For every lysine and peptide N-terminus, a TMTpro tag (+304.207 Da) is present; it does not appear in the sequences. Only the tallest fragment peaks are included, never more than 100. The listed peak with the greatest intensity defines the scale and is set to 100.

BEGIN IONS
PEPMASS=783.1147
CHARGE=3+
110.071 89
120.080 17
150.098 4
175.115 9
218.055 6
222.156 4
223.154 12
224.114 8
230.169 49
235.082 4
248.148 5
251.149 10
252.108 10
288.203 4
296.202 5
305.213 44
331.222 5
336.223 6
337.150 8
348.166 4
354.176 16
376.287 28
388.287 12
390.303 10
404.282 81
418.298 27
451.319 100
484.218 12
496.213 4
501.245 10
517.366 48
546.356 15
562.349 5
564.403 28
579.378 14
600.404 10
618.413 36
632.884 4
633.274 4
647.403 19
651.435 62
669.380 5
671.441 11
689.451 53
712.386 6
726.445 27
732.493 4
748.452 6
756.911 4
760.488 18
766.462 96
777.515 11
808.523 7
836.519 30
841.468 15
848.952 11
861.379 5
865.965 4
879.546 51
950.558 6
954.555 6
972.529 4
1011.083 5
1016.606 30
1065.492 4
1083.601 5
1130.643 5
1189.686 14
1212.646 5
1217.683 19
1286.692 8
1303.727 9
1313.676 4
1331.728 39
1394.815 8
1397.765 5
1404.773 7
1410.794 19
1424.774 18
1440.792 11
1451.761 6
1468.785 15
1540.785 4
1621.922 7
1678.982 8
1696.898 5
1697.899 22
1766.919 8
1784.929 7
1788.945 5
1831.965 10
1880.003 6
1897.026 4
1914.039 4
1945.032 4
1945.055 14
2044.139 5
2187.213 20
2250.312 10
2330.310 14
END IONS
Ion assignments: H immonium (110.071) | F immonium (120.080) | HL-CO internal (223.154) | NH-CO internal (224.114) | HL internal (251.149) | NH internal (252.108) | tag ion (305.213) | a1 (376.287) | b1 (404.282) | y1 (451.319) | b2 (517.366) | y2 (564.403) | b3-H2O (600.404) | b3 (618.413) | y3 (651.435) | b4-H2O (671.441) | b4 (689.451) | y4-H2O (748.452) | y4 (766.462) | a5 (808.523) | b5 (836.519) | b13(2+) (848.952) | y5 (879.546) | b6 (950.558) | y15(2+) (972.529) | y6 (1016.606) | y7 (1130.643) | a9 (1189.686) | b9 (1217.683) | a10 (1303.727) | b10 (1331.728) | y10 (1397.765) | a11 (1440.792) | b11-NH3 (1451.761) | b11 (1468.785) | b13 (1696.898) | b15 (1897.026)
Potential peptides:
  VITAFND(-h2o)GLNHLDSLK, good, 85%
Modified residues: dehydration on D7
Molecular formula: C94[13C]14H173N23[15N]4O30
Bonds covered: 13 of 15
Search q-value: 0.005
Residues the ladder does not order: D7-L9

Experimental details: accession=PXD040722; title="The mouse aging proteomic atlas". Material from Mus musculus was analysed. Conditions of this sample: strain: C57BL/6J; genotype: wild type; mixed in run: ages 6, 15, 24 and 30 months. Peptides were produced with trypsin as the protease. The measurements were made on Orbitrap Fusion Lumos.